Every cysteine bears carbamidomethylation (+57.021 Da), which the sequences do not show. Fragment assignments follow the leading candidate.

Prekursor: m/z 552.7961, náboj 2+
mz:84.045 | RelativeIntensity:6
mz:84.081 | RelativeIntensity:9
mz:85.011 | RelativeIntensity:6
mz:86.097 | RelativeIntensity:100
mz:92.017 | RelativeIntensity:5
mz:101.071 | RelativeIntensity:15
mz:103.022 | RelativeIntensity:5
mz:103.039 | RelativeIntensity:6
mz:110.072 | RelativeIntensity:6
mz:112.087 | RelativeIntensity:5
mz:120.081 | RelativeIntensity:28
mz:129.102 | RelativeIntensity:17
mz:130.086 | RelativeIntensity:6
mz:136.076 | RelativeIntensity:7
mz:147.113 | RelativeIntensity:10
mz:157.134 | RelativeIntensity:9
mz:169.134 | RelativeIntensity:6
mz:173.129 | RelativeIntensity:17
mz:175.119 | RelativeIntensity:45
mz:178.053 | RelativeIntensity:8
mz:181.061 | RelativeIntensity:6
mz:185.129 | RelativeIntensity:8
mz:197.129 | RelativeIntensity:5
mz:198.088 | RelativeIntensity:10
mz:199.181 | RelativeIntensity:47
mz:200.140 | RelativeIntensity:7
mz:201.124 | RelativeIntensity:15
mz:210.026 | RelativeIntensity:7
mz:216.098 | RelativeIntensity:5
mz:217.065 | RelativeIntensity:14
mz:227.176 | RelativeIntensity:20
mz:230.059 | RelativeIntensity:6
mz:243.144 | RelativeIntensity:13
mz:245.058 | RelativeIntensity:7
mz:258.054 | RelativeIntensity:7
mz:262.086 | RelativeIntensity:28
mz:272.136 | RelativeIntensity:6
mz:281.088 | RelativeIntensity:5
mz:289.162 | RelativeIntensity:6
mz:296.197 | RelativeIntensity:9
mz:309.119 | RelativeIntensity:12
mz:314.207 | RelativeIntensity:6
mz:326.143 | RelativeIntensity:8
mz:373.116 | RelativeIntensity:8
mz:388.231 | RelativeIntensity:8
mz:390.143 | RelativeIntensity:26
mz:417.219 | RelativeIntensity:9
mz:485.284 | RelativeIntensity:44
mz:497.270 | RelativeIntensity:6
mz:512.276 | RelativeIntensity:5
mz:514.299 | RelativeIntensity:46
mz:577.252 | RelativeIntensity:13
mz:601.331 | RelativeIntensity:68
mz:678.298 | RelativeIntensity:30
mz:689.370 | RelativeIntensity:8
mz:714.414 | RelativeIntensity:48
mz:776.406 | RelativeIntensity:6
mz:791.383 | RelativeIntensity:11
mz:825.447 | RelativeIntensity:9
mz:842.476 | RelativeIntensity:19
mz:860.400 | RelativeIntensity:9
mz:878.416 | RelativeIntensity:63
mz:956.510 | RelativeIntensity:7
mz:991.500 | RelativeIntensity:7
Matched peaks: 86.097 -> immonium L/I; 878.416 -> y8; 199.181 -> a2; 175.119 -> y1; 678.298 -> y6; 227.176 -> b2; 101.071 -> immonium Q; 577.252 -> y5; 791.383 -> y7; 296.197 -> b3-18; 860.400 -> y8-18; 417.219 -> y4; 991.500 -> y9; 314.207 -> b3; 84.045 -> immonium Q-17; 112.087 -> immonium R-17
Proposed peptides:
1. ILSLTCGQGR | firm
Chemical formula: C45H81N15O15S
Calculated monoisotopic mass: 1103.5757 Da
Protein match: Transcription elongation factor SPT6 (SPT6, P23615)
Taxon: Saccharomyces cerevisiae
Measured neutral mass: 1103.578 Da

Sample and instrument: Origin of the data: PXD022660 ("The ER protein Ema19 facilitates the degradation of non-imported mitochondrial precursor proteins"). Organisms in this study: Chlamydomonas reinhardtii and Saccharomyces cerevisiae. Enzyme: trypsin. Spectra from Q Exactive HF. Where isotope peaks gave a fragment's charge, it was converted to its singly charged m/z.